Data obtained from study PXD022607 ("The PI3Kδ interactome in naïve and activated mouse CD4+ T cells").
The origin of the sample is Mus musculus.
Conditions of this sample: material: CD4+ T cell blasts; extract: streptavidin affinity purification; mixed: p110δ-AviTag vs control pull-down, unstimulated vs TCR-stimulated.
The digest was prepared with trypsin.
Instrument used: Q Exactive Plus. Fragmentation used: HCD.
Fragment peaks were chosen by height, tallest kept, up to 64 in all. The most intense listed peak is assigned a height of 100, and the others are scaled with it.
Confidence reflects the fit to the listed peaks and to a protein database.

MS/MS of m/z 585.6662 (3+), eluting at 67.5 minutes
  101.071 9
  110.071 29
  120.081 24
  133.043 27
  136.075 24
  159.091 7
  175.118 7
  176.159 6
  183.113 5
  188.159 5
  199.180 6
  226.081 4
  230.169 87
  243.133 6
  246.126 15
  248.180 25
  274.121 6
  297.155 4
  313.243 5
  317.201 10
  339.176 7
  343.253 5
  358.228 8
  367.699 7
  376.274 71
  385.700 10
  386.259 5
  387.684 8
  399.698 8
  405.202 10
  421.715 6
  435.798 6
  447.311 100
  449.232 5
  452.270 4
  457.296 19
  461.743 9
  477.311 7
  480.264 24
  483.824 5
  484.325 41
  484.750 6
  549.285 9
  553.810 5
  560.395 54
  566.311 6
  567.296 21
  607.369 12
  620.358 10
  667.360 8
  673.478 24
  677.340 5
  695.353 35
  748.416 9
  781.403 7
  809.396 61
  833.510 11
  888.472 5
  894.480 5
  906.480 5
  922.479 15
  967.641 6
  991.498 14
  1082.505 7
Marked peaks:
376.274 → y1 +K(+229.16)
447.311 → y2 +A
560.395 → y3 +L
673.478 → y4 +L
833.510 → y5 +C(+57.02)
317.201 → b1 +(+229.16)-S
480.264 → b2 +Y
567.296 → b3 +S
695.353 → b4 +Q
809.396 → b5 +N
922.479 → b6 +L
1082.505 → b7 +C(+57.02)
549.285 → b3-H2O
677.340 → b4-H2O
452.270 → a2
667.360 → a4
781.403 → a5
894.480 → a6
246.126 → internal-LC(+57.02)-CO
274.121 → internal-LC(+57.02)
101.071 → Q immonium
133.043 → C(cam) immonium
136.075 → Y immonium
230.169 → tag ion
Proposed peptide: (+229.16)-SYSQNLC(+57.02)LLAK(+229.16) - confident
Formula: C72[13C]8H133N17[15N]2O22S | Calculated monoisotopic mass: 1753.9802 Da | Precursor error: -2.0 ppm | Intensity explained: 63% | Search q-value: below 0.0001 | Source protein: Histone acetyltransferase KAT5 (Kat5, Q8CHK4) | Organism: Mus musculus | Observed mass: 1753.977 Da